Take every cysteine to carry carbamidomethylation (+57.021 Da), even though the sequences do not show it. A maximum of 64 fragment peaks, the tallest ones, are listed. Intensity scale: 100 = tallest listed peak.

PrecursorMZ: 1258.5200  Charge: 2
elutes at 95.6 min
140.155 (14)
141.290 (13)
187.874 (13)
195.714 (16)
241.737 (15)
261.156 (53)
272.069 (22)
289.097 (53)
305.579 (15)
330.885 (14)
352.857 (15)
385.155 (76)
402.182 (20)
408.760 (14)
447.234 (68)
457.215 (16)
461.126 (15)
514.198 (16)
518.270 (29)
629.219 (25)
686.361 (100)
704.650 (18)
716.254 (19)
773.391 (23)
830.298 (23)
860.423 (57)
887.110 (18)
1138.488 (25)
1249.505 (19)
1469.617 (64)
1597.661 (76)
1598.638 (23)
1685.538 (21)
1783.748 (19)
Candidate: QCLEDSDAGASN(deam)EYDSSPAAWNK
Estimated probability: 85%
Formula: C103H150N28O44S
Intensity explained: 74%
Bonds covered: 11 of 22
Taxon: Homo sapiens
Order not shown by the fragments: Q1-C2, E4-S6, D7-A8, G9-A10, S11-D15, P18-A19, N22-K23
Fragment matches:
140.155 (14) = ?
141.290 (13) = ?
187.874 (13) = ?
195.714 (16) = ?
241.737 (15) = ?
261.156 (53) = y2
272.069 (22) = b2-NH3
289.097 (53) = b2
305.579 (15) = ?
330.885 (14) = ?
352.857 (15) = ?
385.155 (76) = b3-NH3
402.182 (20) = b3
408.760 (14) = ?
447.234 (68) = y3
457.215 (16) = ?
461.126 (15) = ?
514.198 (16) = b4-NH3
518.270 (29) = y4
629.219 (25) = b5-NH3
686.361 (100) = y6
704.650 (18) = ?
716.254 (19) = b6-NH3
773.391 (23) = y7
830.298 (23) = b7-H2O
860.423 (57) = y8
887.110 (18) = ?
1138.488 (25) = ?
1249.505 (19) = precursor-H2O++
1469.617 (64) = y13
1597.661 (76) = y15
1598.638 (23) = ?
1685.538 (21) = ?
1783.748 (19) = y17

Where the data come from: Source organism: Homo sapiens. The sample: strain: MCF7; material: cell line. Digested with trypsin. The method of fragmentation was HCD.